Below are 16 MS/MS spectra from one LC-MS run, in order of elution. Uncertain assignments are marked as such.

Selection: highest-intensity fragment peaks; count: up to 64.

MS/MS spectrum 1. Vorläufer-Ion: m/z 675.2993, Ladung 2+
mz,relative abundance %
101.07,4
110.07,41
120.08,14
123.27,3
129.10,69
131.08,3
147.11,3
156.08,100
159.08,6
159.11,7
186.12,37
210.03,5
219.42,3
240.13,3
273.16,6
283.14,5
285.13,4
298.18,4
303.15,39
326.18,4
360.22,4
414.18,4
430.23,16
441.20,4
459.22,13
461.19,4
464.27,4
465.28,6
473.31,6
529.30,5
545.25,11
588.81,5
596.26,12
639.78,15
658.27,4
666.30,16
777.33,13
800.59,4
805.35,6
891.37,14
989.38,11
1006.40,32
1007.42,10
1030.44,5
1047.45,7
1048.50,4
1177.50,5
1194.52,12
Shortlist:
* ASGKDNTMNQFH, confident
Bond coverage: 8 of 11; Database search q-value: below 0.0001
Peaks accounted for: immonium Q (101.07); immonium H (110.07); immonium F (120.08); a2 (131.08); y1 (156.08); b2 (159.08); internal GK (186.12); internal SGK (273.16); y2-18 (285.13); y2 (303.15); b4-18 (326.18); y3-17 (414.18); b5 (459.22); y4 (545.25); y10^2 (596.26); y11^2 (639.78); y6 (777.33); b8 (805.35); y7 (891.37); y8-17 (989.38); y8 (1006.40); b10-17 (1030.44); b10 (1047.45); b11-17 (1177.50); b11 (1194.52)

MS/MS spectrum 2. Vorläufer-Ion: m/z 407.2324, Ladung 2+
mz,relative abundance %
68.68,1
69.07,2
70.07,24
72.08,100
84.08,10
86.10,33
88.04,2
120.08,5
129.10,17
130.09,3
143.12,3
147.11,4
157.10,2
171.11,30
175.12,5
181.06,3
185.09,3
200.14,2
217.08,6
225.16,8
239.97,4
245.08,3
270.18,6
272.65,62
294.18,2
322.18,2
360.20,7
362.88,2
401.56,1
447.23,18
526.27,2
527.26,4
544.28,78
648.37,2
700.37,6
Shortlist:
* IGVPSANR, confident
Bond coverage: 6 of 7; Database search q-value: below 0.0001
Peaks accounted for: immonium P (70.07); immonium V (72.08); immonium L/I (86.10); internal GV-28 (129.10); a2 (143.12); internal GV (157.10); b2 (171.11); y1 (175.12); internal PS (185.09); b3 (270.18); y5^2 (272.65); y6^2 (322.18); y3 (360.20); y4 (447.23); y5-18 (526.27); y5-17 (527.26); y5 (544.28); y7 (700.37)

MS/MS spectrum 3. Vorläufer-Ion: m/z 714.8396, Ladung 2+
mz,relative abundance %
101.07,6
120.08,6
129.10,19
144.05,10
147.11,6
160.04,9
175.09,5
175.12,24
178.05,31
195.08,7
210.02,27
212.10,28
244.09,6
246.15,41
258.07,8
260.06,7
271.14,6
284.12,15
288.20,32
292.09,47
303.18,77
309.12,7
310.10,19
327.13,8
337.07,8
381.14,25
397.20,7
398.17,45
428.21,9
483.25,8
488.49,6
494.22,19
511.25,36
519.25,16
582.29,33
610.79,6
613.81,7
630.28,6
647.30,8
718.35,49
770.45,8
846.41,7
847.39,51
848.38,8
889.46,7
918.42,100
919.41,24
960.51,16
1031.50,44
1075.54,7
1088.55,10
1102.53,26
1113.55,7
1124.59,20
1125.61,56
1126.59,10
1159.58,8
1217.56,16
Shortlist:
* NPDALAEAQASDAR, confident
Bond coverage: 10 of 13; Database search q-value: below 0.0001
Peaks accounted for: immonium Q (101.07); y1 (175.12); b2-17 (195.08); b2 (212.10); y2 (246.15); internal PDA (284.12); b3-18 (309.12); b3-17 (310.10); b3 (327.13); b4-17 (381.14); internal PDAL (397.20); b4 (398.17); a5 (483.25); b5-17 (494.22); b5 (511.25); y5 (519.25); b6 (582.29); y6-17 (630.28); y6 (647.30); y7 (718.35); y8 (847.39); y9 (918.42); y10 (1031.50); y12 (1217.56)

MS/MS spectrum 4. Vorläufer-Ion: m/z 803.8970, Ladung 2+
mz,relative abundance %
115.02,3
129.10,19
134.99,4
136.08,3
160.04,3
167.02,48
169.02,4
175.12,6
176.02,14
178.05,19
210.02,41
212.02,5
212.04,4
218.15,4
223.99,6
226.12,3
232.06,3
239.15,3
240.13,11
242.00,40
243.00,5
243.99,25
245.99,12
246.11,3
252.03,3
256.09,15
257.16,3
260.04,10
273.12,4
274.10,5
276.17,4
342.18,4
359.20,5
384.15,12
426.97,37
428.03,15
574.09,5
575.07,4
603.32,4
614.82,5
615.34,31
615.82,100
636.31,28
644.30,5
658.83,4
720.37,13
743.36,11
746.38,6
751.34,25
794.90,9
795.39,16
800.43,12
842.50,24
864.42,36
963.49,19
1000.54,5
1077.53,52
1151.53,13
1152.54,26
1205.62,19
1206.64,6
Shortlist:
* DGTQKNVIDTMQTR, confident
Bond coverage: 10 of 13; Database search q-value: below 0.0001
Peaks accounted for: y1 (175.12); a3 (246.11); b3-18 (256.09); b3 (274.10); y2 (276.17); b4-18 (384.15); y10^2 (603.32); y5 (636.31); b6 (644.30); y11-17^2 (658.83); b7 (743.36); y13^2 (746.38); y6 (751.34); precursor-18^2 (794.90); precursor-17^2 (795.39); y7 (864.42); y8 (963.49); y9 (1077.53); y10 (1205.62)

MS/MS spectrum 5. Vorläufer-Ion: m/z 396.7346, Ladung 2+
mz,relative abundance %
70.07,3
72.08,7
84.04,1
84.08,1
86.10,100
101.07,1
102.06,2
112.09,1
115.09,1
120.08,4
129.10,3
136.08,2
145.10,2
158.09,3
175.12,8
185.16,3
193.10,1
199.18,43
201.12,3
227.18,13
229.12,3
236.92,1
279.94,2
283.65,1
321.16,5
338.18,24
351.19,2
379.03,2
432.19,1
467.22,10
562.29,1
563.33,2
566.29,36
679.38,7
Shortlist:
* LLNFSAK, possible
Peaks accounted for: immonium K-17 (84.08); immonium L/I (86.10); immonium F (120.08); y1-18 (129.10); a2 (199.18); y2-17 (201.12); b2 (227.18); y5^2 (283.65); y5 (566.29); y6 (679.38)

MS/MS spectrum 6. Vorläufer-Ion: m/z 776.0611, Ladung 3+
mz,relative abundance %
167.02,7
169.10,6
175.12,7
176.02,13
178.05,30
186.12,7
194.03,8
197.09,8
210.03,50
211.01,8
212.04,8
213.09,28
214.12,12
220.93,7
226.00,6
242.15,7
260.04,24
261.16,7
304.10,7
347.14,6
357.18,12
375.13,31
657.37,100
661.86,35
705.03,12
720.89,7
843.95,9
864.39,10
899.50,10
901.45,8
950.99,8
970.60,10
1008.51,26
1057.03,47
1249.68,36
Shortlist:
* VNPDVDAQTHPYISTGLKENK, probable
Bond coverage: 7 of 20; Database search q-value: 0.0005
Peaks accounted for: a2 (186.12); b2-17 (197.09); b2 (214.12); y2 (261.16); y19^3 (705.03); y15^2 (843.95); y16^2 (901.45); y17^2 (950.99); y18^2 (1008.51); y19^2 (1057.03); y11 (1249.68)

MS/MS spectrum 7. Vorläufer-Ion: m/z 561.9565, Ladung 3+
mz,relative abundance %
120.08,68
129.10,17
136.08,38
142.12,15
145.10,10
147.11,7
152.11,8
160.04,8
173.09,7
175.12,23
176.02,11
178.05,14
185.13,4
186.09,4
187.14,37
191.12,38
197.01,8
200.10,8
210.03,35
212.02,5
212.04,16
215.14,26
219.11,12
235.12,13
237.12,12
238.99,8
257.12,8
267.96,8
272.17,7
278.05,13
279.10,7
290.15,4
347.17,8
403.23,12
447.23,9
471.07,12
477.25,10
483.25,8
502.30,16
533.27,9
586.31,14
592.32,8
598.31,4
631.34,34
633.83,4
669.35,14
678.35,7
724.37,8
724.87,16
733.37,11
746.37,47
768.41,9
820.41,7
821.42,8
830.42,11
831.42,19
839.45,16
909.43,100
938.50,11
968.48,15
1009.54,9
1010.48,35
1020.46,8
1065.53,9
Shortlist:
* AFQAANLEAYKAQMK, confident
Bond coverage: 9 of 14; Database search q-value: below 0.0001
Peaks accounted for: immonium F (120.08); y1-18 (129.10); immonium Y (136.08); y1 (147.11); a2 (191.12); b2 (219.11); internal AAN (257.12); b3 (347.17); y4 (477.25); y10^2 (598.31); y11^2 (633.83); y12^2 (669.35); y13-18^2 (724.37); y13-17^2 (724.87); y13^2 (733.37); y6 (768.41); y7 (839.45); y8 (968.48)

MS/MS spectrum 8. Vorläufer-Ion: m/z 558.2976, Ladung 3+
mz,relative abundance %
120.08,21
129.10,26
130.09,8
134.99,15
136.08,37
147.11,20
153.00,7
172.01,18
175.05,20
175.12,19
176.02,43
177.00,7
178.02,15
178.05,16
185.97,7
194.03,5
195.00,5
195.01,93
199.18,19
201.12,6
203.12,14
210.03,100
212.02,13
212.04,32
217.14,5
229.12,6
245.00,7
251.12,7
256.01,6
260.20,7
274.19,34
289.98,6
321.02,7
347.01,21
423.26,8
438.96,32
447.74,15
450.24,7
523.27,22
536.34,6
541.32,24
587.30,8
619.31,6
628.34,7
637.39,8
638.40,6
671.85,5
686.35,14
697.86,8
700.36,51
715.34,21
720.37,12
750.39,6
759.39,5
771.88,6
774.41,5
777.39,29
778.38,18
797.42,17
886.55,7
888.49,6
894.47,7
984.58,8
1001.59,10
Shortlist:
* LLERFDRDQPEVR, probable
Bond coverage: 5 of 12; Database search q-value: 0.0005
Peaks accounted for: immonium F (120.08); y1 (175.12); a2 (199.18); y2 (274.19); y7^2 (450.24); b8^2 (523.27); b9^2 (587.30); y5 (628.34); b11^2 (700.36); y11-17^2 (715.34); y12-17^2 (771.88); b6 (774.41)
Further peaks fit a co-eluting peptide: VTRFDTGPC(cam)TLYLK [z=3] - y1 (147.11); b2 (201.12); y2 (260.20); y3 (423.26); y4 (536.34); b5 (619.31); y5 (637.39); b6 (720.37); b7 (777.39); y6 (797.42); y7 (894.47)

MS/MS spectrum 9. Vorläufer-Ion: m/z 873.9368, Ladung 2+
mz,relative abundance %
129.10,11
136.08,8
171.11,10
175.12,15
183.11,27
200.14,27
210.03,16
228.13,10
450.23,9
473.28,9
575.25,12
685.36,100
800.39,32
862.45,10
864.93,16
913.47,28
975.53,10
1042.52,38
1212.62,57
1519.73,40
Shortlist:
* QVSGYGLEIDPDNIAR, confident
Bond coverage: 8 of 15; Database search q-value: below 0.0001
Peaks accounted for: immonium Y (136.08); internal GL (171.11); y1 (175.12); a2 (200.14); b2 (228.13); y4 (473.28); b6-17 (575.25); y6 (685.36); y7 (800.39); precursor-18^2 (864.93); y8 (913.47); y9 (1042.52); y11 (1212.62); y14 (1519.73)

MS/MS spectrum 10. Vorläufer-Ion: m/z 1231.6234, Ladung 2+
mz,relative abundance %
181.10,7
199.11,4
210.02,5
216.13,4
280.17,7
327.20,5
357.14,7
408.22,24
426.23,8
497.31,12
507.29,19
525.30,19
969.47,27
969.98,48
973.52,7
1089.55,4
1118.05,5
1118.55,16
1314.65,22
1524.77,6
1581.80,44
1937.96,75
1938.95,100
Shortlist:
* AGVPTVPGSDGPLPEDEETALAIAR, probable
Bond coverage: 7 of 24; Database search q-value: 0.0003
Peaks accounted for: internal PT-18 (181.10); internal PT (199.11); internal PGSD (357.14); b5-18 (408.22); b5 (426.23); a6 (497.31); b6-18 (507.29); b6 (525.30); y19^2 (969.47); y19^2 M+1 (969.98); y9 (973.52); y22^2 (1118.05); y12 (1314.65); y14 (1524.77); y15 (1581.80); y19 (1937.96)

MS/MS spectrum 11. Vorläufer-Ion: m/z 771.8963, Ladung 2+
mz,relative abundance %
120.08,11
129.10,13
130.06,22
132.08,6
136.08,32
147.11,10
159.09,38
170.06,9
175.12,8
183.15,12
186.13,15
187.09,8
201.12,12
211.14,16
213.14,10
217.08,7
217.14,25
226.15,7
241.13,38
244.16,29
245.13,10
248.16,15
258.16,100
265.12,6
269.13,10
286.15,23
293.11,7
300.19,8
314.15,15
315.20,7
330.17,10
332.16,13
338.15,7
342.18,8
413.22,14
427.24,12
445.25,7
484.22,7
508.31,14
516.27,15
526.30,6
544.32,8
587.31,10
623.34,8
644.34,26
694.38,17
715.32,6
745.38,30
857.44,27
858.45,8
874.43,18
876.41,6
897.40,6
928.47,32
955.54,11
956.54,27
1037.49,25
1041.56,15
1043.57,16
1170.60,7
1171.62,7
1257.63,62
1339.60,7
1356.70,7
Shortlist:
* WVSELAYADFITK, confident
Bond coverage: 11 of 12; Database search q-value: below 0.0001
Peaks accounted for: immonium F (120.08); y1-18 (129.10); immonium Y (136.08); y1 (147.11); immonium W (159.09); internal SE (217.08); y2 (248.16); a2 (258.16); b2 (286.15); internal SEL (330.17); b4-18 (484.22); y4 (508.31); y5 (623.34); y6 (694.38); y7 (857.44); y8 (928.47); y9 (1041.56); y10 (1170.60); y11 (1257.63); y12 (1356.70)

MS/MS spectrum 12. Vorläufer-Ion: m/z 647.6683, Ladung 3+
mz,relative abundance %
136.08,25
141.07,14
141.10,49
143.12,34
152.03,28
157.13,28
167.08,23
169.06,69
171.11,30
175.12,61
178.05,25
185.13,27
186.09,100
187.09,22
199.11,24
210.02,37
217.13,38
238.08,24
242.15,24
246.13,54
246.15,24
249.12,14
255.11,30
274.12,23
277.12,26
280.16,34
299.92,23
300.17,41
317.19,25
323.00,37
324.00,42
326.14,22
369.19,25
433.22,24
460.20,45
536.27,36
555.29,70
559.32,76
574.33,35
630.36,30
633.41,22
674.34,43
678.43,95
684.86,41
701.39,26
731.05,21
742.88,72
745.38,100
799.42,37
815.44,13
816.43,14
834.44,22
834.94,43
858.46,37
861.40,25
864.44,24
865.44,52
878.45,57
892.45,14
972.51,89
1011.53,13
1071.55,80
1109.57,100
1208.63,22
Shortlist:
* GQSALFEVHNIADEIAAR, confident
Bond coverage: 14 of 17; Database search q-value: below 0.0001
Peaks accounted for: internal AL-28 (157.13); b2-17 (169.06); y1 (175.12); internal AL (185.13); b2 (186.09); y2 (246.15); internal FE-28 (249.12); b3-18 (255.11); internal FE (277.12); y5^2 (280.16); y3 (317.19); b4-18 (326.14); y10^2 (555.29); y5 (559.32); y6 (674.34); y13^2 (742.88); y7 (745.38); y14^2 (799.42); y15^2 (834.94); y8 (858.46); y16^2 (878.45); y9 (972.51); y10 (1109.57); y11 (1208.63)

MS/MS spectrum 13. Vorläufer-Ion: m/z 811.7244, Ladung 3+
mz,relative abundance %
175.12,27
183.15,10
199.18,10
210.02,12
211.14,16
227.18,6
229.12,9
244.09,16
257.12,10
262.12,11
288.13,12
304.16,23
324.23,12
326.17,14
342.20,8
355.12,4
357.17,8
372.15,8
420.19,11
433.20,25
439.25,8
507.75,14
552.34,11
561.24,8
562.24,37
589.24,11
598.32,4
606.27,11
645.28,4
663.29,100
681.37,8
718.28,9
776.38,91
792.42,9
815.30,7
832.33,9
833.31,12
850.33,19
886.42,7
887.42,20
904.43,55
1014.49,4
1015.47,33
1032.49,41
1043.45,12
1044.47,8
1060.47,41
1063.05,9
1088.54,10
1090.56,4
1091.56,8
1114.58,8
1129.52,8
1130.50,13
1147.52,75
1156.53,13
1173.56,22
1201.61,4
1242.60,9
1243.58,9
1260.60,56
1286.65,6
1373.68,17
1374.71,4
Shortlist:
* ASFNWEDPLLLDQQLTEEER, confident
Bond coverage: 14 of 19; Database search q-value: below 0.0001
Peaks accounted for: y1 (175.12); internal PL-28 (183.15); internal LL-28 (199.18); internal PL (211.14); internal LL (227.18); internal LD (229.12); internal DQ (244.09); internal QQ (257.12); internal FN (262.12); b3-18 (288.13); y2 (304.16); internal PLL (324.23); internal DPL (326.17); internal LLD (342.20); internal LDQ (357.17); internal DQQ (372.15); b4 (420.19); y3 (433.20); internal DPLL (439.25); y8-18^2 (507.75); internal PLLLD (552.34); y4 (562.24); b5-17 (589.24); b5 (606.27); y5-18 (645.28); y5 (663.29); b6-17 (718.28); y6 (776.38); y13^2 (792.42); b7-18 (832.33); b7-17 (833.31); b7 (850.33); y7-18 (886.42); y7 (904.43); y8-18 (1014.49); y8-17 (1015.47); y8 (1032.49); b9-17 (1043.45); b9 (1060.47); y9-18 (1129.52); y9-17 (1130.50); y9 (1147.52); b10-17 (1156.53); b10 (1173.56); y10-18 (1242.60); y10-17 (1243.58); y10 (1260.60); b11 (1286.65); y11 (1373.68)

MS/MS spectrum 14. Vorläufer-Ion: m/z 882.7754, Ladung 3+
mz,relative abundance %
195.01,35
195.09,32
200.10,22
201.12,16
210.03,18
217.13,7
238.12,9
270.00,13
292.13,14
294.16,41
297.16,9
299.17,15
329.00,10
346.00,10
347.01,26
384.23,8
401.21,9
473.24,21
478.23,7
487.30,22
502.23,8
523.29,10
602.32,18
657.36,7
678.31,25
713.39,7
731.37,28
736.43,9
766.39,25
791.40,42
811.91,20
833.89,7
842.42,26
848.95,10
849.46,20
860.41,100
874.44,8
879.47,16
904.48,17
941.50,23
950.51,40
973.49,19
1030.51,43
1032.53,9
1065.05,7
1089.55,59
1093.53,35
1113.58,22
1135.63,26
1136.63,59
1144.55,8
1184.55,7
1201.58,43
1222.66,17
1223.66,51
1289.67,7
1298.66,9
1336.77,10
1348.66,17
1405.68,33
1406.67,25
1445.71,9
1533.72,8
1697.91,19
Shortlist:
* GHVPFLDIAYQGFGNGIEEDAAAVR, probable
Bond coverage: 16 of 24; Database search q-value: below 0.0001
Peaks accounted for: b2 (195.09); b3 (294.16); internal PFLD (473.24); y5 (487.30); y6 (602.32); internal PFLDIA (657.36); y7 (731.37); b7 (766.39); y8 (860.41); b8 (879.47); b9 (950.51); y9 (973.49); y10 (1030.51); b10 (1113.58); y11 (1144.55); y12-17 (1184.55); y12 (1201.58); b12 (1298.66); y13 (1348.66); y14 (1405.68); b13 (1445.71); y15 (1533.72)
Further peaks fit a co-eluting peptide: AIAQVGTISANSDESIGQIIAEAMEK [z=3] - b4 (384.23); y4 (478.23); y6 (678.31); y7 (791.40); y8 (904.48); y9 (1032.53); y10 (1089.55); y12 (1289.67)

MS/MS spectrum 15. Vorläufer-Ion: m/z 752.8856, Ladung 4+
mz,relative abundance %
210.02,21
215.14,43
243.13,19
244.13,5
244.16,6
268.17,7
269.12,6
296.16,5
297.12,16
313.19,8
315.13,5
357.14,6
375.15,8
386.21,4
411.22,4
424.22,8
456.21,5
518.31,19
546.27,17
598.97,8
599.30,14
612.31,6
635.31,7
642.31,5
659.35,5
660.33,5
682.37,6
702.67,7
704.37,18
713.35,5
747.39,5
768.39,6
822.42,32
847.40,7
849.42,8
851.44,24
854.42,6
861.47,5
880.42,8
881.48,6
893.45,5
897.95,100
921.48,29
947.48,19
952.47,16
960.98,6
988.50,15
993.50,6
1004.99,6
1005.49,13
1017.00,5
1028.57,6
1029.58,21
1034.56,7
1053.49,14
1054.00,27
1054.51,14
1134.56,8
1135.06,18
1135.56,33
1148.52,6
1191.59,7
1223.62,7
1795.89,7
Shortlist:
* ELAQSVLGTTDVPYGDKVFHFGEPFVR, probable
Bond coverage: 11 of 26; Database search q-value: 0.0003
Peaks accounted for: a2 (215.14); b2 (243.13); b3-18 (296.16); internal LAQ (313.19); internal GTTD (375.15); internal AQSV (386.21); b4-18 (424.22); y4 (518.31); y15^3 (598.97); y15^3 M+1 (599.30); internal PYGDKV (660.33); y6 (704.37); y14^2 (849.42); y7 (851.44); b9-18 (881.48); y15^2 (897.95); y16^2 (947.48); y8 (988.50); y17^2 (1004.99); y17^2 M+1 (1005.49); y20^2 (1134.56); y20^2 M+1 (1135.06); y9 (1135.56)

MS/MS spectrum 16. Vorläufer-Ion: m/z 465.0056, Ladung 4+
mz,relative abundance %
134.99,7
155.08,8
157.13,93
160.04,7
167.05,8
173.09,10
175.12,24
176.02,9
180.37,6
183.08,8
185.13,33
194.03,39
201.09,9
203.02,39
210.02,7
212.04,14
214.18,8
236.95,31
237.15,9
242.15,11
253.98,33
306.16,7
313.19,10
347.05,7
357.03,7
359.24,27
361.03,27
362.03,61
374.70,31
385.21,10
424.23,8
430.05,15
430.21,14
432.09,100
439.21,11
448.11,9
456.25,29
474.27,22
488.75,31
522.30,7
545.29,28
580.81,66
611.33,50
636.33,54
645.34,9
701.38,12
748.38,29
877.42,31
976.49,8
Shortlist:
* ALEAALQALVEHHDALR, confident
Bond coverage: 12 of 16; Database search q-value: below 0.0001
Peaks accounted for: a2 (157.13); internal EA-28 (173.09); y1 (175.12); internal EA-18 (183.08); b2 (185.13); internal EA (201.09); internal LQ (242.15); y5^2 (306.16); internal ALQ (313.19); y3 (359.24); y6^2 (374.70); b4 (385.21); y7-18^2 (430.21); y7^2 (439.21); b5 (456.25); y4 (474.27); y8^2 (488.75); y9^2 (545.29); y10^2 (580.81); y5 (611.33); y11-17^2 (636.33); y12^2 (701.38); y6 (748.38); y7 (877.42); y8 (976.49)

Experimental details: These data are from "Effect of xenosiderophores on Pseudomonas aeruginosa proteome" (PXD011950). Biological source: Pseudomonas aeruginosa PAO1. The sample: strain: PAO1; material: cell lysate; medium: iron-starvation medium. Enzyme used for proteolysis: trypsin. Run on Q Exactive.